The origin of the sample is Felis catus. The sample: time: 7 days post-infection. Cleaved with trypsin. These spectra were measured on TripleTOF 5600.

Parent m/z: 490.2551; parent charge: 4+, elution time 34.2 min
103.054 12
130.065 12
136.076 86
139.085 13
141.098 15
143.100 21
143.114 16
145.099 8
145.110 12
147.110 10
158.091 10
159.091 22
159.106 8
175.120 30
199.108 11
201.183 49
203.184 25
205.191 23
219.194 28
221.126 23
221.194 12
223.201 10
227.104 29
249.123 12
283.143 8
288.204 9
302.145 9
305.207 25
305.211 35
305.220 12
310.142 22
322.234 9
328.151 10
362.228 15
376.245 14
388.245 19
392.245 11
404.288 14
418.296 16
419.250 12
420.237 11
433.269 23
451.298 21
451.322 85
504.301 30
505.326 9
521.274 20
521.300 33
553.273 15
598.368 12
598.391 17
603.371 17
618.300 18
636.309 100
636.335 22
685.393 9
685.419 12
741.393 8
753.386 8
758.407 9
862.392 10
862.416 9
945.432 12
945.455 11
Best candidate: (itraq8)-TDDPETFYSFK(itraq8) (0.99)
Cleavages seen: 5 of 10
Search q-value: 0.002
Protein's organism: Felis catus
Measured neutral mass: 1956.991 Da
Annotation:
mz,ion
136.076,Y immonium
310.142,int. PET-H2O
328.151,int. PET
451.322,y1
598.391,y2
618.300,b3-H2O
636.309,b3
685.419,y3
862.416,b5
945.455,b6-H2O